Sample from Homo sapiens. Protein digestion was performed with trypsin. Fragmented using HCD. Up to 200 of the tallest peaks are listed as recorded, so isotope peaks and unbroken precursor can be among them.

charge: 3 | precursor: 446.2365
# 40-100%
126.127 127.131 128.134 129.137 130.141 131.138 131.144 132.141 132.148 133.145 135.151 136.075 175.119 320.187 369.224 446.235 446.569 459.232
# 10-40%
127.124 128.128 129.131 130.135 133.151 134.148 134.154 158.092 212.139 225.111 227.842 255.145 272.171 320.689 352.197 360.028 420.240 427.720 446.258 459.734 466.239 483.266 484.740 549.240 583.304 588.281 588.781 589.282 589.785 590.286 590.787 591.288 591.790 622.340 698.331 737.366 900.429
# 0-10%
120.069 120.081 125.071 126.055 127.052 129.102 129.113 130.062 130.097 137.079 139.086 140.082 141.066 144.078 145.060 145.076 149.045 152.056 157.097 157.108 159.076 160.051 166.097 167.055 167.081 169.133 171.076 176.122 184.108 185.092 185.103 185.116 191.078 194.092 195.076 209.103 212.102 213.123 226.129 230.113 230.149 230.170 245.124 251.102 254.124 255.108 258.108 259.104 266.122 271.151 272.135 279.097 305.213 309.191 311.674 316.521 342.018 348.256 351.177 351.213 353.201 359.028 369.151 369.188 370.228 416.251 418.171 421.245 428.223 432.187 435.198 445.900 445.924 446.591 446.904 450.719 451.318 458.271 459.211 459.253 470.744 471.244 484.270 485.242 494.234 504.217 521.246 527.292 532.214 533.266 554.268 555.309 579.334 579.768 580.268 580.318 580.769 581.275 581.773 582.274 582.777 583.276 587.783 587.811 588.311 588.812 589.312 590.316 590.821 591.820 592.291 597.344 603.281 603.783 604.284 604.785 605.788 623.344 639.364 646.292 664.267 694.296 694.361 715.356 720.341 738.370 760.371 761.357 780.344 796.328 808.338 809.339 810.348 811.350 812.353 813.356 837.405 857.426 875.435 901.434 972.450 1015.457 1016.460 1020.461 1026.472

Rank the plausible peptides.
[TMTpro]-DYDRNPPR
Chance of being right: 0.99

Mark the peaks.
  126.127 tag reporter
  127.124 tag reporter
  127.131 tag reporter
  128.128 tag reporter
  128.134 tag reporter
  129.113 imm R
  129.131 tag reporter
  129.137 tag reporter
  130.135 tag reporter
  130.141 tag reporter
  131.138 tag reporter
  131.144 tag reporter
  132.141 tag reporter
  132.148 tag reporter
  133.145 tag reporter
  133.151 tag reporter
  134.148 tag reporter
  134.154 tag reporter
  135.151 tag reporter
  136.075 imm Y
  137.079 imm Y isotope
  157.108 y1-H2O+
  158.092 y1-NH3+
  175.119 y1+
  176.122 y1+ isotope
  184.108 internal NP-CO
  185.116 y3++
  212.102 internal NP
  251.102 internal YD-CO
  255.145 y2-NH3+
  271.151 internal RN
  272.135 internal DR
  272.171 y2+
  279.097 internal YD
  305.213 intact tag
  311.674 y5-NH3++
  320.187 y5++
  320.689 y5++ isotope
  351.213 y3-H2O+
  352.197 y3-NH3+
  353.201 y3-NH3+ isotope
  369.188 y6-NH3++
  369.224 y3+
  370.228 y3+ isotope
  420.240 b1+
  421.245 b1+ isotope
  427.720 b4++
  428.223 b4++ isotope
  435.198 internal YDR
  446.235 p+++
  446.569 p+++ isotope
  446.904 p+++ 2nd isotope
  450.719 y7-NH3++
  459.232 y7++
  459.734 y7++ isotope
  466.239 y4-NH3+
  483.266 y4+
  484.270 y4+ isotope
  484.740 b5++
  485.242 b5++ isotope
  533.266 b6++
  549.240 internal YDRN
  555.309 a2+
  583.304 b2+
  622.340 y5-NH3+
  623.344 y5-NH3+ isotope
  639.364 y5+
  698.331 b3+
  737.366 y6-NH3+
  738.370 y6-NH3+ isotope
  837.405 b4-NH3+
  900.429 y7-NH3+
  901.434 y7-NH3+ isotope

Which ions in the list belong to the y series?
y1, y2, y3, y4, y5 and y7.

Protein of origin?
RNA-binding protein 26 (RBM26, Q5T8P6), residues 154 to 161.

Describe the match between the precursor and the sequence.
Error +1.5 ppm vs. calculated m/z 446.2358.

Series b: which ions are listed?
b1, b2, b3, b4, b5 and b6.